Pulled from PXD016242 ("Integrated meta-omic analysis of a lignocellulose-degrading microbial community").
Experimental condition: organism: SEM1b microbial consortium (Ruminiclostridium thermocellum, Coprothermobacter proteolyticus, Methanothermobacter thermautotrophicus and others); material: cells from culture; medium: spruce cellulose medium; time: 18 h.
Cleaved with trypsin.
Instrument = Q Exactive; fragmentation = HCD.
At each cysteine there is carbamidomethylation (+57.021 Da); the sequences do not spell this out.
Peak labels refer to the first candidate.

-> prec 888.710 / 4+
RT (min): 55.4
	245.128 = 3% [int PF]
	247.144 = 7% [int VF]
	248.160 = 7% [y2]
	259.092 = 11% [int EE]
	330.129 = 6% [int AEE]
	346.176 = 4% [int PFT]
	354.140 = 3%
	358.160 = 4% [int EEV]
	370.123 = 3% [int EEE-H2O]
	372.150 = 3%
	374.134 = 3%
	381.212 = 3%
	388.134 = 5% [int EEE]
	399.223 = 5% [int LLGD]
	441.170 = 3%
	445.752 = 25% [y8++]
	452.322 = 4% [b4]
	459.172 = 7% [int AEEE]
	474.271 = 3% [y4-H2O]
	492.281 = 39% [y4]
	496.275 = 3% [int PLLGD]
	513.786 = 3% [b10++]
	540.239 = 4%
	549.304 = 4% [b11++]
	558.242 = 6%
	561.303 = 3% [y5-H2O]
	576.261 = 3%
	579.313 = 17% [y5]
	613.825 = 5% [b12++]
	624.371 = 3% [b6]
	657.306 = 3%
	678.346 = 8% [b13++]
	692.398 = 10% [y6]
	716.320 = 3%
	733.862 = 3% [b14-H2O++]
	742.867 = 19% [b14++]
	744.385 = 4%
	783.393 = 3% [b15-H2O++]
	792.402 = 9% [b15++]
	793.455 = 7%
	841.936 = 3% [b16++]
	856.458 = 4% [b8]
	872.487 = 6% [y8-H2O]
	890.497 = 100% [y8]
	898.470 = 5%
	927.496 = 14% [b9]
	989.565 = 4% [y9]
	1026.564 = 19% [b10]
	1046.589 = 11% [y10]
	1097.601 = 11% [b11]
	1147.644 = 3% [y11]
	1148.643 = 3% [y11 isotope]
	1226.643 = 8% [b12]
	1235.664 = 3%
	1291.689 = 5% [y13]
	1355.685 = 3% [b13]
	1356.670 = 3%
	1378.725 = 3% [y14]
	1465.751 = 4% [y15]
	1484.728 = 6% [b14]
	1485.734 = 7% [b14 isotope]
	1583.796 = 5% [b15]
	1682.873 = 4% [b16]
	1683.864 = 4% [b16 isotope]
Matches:
1) KPLLGDMTAVAEEEVVFVSASSGSTGVPTLSPFTK: 99%
Monoisotopic mass: 3550.8117 Da
Explained intensity: 89%
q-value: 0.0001
From protein: Phenylacetate--CoA ligase (Cthe_2792, A3DJ62)
Residues: 79-113
Precursor neutral mass: 3550.811 Da
Residues whose order the peaks leave open: K1-L4, G5-D6, M7-T8, F17-A20, G23-S24, P28-T29, P32-F33, T34-K35